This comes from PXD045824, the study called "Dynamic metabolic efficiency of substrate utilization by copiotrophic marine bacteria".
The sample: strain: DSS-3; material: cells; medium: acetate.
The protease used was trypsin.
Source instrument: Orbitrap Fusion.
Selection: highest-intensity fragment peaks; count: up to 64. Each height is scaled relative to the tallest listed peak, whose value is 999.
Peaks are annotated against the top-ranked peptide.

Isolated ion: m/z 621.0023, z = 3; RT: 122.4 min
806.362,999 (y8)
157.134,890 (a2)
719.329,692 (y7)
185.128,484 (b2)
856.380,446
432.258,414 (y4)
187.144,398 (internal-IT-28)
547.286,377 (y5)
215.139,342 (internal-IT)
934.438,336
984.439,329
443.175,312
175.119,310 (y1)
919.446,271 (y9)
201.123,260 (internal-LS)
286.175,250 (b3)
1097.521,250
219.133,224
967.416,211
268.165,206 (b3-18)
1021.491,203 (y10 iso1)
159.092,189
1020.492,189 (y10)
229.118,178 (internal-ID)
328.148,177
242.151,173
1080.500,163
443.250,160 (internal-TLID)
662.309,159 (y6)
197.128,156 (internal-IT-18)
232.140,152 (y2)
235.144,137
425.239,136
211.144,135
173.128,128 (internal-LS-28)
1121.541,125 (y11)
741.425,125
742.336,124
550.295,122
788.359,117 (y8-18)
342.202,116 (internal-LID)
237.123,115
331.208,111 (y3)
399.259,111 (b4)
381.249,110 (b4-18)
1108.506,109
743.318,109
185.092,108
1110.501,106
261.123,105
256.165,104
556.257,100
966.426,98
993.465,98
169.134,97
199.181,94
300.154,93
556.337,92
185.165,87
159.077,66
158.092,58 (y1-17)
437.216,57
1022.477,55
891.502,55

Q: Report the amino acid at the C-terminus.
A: R (arginine).

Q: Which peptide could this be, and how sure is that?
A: AITLIDLTTLSGDDTVGR 99%

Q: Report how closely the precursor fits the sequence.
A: m/z calculated: 621.0020. Resulting error: +0.6 ppm.

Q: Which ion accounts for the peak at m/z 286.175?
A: Peak at m/z 286.175, assigned b3: the first 3 residues (AIT), charge 1+.

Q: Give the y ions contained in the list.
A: y1, y2, y3, y4, y5, y6, y7, y8, y9, y10 and y11.

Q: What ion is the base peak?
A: Assignment for m/z 806.362: y8, i.e. the last 8 residues (SGDDTVGR), charge 1+.